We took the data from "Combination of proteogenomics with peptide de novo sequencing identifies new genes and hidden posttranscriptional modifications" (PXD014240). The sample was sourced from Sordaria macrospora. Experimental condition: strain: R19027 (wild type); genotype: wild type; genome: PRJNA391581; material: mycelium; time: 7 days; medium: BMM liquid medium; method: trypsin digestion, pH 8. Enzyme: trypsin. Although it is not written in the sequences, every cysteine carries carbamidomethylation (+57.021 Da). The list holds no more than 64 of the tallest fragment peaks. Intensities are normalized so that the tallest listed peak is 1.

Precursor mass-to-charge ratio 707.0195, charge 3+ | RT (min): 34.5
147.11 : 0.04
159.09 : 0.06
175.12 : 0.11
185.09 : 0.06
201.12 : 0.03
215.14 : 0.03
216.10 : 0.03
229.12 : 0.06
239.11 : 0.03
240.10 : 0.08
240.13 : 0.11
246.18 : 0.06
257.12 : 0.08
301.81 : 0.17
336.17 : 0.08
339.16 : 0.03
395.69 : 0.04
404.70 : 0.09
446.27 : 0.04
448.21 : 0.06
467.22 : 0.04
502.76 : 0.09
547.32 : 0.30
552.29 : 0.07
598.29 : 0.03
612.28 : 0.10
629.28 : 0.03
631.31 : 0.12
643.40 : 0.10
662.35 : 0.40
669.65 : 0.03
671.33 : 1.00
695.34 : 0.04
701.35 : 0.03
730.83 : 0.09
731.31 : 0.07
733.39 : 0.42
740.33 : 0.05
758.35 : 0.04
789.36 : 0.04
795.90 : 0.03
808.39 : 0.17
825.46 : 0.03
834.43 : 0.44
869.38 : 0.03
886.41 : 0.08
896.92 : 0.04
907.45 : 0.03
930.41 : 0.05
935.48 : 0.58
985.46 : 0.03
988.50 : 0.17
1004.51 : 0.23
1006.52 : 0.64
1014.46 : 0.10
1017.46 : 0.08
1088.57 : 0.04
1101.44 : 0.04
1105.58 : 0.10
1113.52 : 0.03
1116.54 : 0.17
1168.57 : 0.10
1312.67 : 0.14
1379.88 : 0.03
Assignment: EKDWAQQQVATTADTTVAR (99%)
PTMs: none | Error: +1.2 ppm | Matched intensity: 51% | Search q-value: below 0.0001 | Measured neutral mass: 2118.037 Da | Order taken from the database: E1-Q6, T16-A18
Annotated peaks: 175.12 is y1; 446.27 is y4; 547.32 is y5; 662.35 is y6; 733.39 is y7; 834.43 is y8; 935.48 is y9; 1006.52 is y10; 1105.58 is y11; 758.35 is b6; 886.41 is b7; 1014.46 is b8; 1113.52 is b9; 988.50 is y10-18; 1088.57 is y11-17; 240.13 is b2-18; 612.28 is b5-18; 740.33 is b6-18; 869.38 is b7-17; 701.35 is p-17^3; 201.12 is int. TV; 257.12 is int. QQ; 159.09 is immonium W
Likely co-fragmented peptide: IDVSDKTEEVPVHPGMNPR (3+, m/z 707.35): 229.12 is b2; 671.33 is y6; 808.39 is y7; 1004.51 is y9; 1116.54 is b10; 1312.67 is b12